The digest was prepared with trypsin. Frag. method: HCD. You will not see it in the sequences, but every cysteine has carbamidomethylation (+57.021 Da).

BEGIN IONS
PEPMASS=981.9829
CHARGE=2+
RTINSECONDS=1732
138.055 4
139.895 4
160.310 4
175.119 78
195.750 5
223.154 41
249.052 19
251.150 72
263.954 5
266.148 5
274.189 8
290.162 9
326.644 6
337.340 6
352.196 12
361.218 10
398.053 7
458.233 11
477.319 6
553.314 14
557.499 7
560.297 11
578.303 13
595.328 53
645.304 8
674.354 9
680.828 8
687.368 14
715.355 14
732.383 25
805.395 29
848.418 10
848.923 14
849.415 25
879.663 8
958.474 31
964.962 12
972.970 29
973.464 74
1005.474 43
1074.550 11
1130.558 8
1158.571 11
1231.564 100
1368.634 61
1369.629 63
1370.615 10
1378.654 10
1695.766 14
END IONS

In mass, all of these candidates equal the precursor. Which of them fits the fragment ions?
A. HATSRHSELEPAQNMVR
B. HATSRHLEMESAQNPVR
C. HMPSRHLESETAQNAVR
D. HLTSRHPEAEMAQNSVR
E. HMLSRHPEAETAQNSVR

Candidate D, HLTSRHPEAEMAQNSVR. Matched b and y ion counts: 2 for A, 2 for B, 2 for C, 16 for D and 6 for E.

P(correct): 0.99
Identified fragments: y11 = 1231.56, y1 = 175.12, precursor-NH3++ = 973.46, b2 = 251.15, y12 isotope = 1369.63, y12 = 1368.63, b5 = 595.33, y9 = 1005.47, a2 = 223.15, b8 = 958.47, precursor-H2O++ = 972.97, y7 = 805.40, b6 = 732.38, y15-NH3 = 1695.77, b6-NH3 = 715.36, b5-NH3 = 578.30, b3 = 352.20, b10 = 1158.57, y4-NH3 = 458.23, y3 = 361.22, y6 = 674.35, a10 = 1130.56, b12++ = 680.83, b11++ = 645.30, y2 = 274.19